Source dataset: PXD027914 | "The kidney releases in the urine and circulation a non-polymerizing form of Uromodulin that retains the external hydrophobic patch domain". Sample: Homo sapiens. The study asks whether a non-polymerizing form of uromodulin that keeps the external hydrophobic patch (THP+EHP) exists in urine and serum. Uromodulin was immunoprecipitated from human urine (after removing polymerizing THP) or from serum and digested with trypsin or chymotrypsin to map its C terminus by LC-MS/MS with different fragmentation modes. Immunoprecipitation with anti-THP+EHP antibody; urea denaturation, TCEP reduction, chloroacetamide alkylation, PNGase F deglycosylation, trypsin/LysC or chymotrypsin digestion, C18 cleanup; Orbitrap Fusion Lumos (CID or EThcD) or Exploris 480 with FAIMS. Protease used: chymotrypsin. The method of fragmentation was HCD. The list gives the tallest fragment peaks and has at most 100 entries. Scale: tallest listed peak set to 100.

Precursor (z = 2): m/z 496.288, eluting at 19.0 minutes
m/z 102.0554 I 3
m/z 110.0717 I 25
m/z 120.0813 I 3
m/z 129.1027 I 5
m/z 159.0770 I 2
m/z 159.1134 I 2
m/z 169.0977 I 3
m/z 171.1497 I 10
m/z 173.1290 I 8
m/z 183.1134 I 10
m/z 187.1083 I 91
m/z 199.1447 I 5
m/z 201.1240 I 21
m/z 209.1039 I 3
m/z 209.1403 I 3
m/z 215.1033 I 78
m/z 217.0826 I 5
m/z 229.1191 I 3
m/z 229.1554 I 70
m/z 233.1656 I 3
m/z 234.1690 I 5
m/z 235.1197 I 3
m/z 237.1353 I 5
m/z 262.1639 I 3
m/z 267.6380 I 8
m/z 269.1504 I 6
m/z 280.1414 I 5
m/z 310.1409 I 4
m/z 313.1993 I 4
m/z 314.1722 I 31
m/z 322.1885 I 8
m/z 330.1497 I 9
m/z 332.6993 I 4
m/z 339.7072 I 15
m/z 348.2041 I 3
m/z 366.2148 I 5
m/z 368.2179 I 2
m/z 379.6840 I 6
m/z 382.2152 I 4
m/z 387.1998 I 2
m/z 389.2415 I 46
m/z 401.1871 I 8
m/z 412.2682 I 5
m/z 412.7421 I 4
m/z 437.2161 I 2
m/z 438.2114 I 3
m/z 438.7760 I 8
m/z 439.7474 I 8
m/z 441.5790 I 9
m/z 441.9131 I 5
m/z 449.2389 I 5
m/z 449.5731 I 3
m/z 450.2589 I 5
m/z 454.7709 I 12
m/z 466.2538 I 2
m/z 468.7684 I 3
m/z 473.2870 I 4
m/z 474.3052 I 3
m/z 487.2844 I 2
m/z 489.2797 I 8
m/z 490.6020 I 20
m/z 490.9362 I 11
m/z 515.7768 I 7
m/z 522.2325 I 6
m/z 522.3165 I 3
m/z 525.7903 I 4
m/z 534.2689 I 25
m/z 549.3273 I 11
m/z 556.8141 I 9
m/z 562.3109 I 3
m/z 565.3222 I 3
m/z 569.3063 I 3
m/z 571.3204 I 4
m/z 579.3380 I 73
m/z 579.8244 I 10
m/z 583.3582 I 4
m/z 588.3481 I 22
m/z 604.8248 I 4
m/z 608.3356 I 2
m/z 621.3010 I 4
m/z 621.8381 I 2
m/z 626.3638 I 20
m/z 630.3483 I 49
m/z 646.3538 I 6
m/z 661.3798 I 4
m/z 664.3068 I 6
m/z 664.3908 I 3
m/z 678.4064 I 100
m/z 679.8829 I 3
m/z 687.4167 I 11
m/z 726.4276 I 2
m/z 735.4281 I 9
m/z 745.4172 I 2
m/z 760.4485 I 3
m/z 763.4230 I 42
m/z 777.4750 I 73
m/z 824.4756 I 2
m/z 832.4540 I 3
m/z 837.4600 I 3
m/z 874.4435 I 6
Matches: {"DVVVGRHPL": "99%"}
Formula: C44H74N14O12; Monoisotopic mass: 990.5611 Da; Matched intensity: 61%; Bonds covered: 7 of 8; Species: Homo sapiens
Assignments: Imm-H (110.0717); VV-CO internal (171.1497); a2 (187.1083); VV internal (199.1447); b2 (215.1033); y2 (229.1554); HP internal (235.1197); VGR internal (313.1993); b3 (314.1722); y6²⁺ (339.7072); y3-H2O (348.2041); y3 (366.2148); b7²⁺ (382.2152); y7²⁺ (389.2415); VVGR internal (412.2682); y8²⁺ (438.7760); VGRH internal (450.2589); p-H2O²⁺ (487.2844); y4 (522.3165); y5-NH3 (562.3109); y5 (579.3380); b6 (626.3638); y6-NH3 (661.3798); y6 (678.4064); a7 (735.4281); b7-H2O (745.4172); y7-NH3 (760.4485); b7 (763.4230); y7 (777.4750)